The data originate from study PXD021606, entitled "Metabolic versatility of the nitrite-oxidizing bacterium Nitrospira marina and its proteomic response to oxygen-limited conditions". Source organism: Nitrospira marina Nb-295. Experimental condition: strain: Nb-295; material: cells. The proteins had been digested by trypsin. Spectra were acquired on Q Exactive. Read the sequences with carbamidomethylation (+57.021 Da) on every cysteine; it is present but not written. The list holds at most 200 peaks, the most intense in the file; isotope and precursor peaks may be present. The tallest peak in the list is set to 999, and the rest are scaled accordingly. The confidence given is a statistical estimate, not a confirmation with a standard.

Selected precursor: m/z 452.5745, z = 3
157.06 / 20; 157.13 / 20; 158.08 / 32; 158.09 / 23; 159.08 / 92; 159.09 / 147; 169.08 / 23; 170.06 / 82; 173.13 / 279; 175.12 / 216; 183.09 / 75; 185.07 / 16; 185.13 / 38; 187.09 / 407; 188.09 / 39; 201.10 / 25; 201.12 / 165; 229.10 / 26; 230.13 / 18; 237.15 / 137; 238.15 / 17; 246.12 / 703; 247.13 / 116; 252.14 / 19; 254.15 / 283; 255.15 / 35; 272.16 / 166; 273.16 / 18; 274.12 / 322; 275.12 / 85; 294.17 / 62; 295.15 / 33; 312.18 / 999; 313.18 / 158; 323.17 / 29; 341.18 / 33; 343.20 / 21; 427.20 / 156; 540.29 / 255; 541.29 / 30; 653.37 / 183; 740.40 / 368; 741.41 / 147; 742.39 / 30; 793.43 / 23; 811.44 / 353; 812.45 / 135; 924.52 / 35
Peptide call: SWASLASLLDHR
Estimated probability: 99%
Theoretical neutral mass: 1354.6993 Da | Mass error: +1.7 ppm | Backbone bonds with an ion: 9 of 11 | Measured neutral mass: 1354.702 Da
Fragment ions: 312.18 -> y2, 246.12 -> a2, 740.40 -> y6, 811.44 -> y7, 274.12 -> b2, 254.15 -> int ASL-H2O, 173.13 -> int SL-CO, 540.29 -> y4, 175.12 -> y1, 653.37 -> y5, 272.16 -> int ASL, 201.12 -> int SL, 313.18 -> y2 isotope, 427.20 -> y3, 159.09 -> immonium W, 741.41 -> y6 isotope, 812.45 -> y7 isotope, 247.13 -> a2 isotope, 159.08 -> int AS, 275.12 -> b2 isotope, 294.17 -> y2-H2O, 185.13 -> int LA, 255.15 -> int ASL-H2O isotope, 924.52 -> y8, 295.15 -> y2-NH3, 541.29 -> y4 isotope, 158.09 -> y1-NH3, 793.43 -> y7-H2O, 343.20 -> int ASLA, 157.13 -> int LA-CO, 273.16 -> int ASL isotope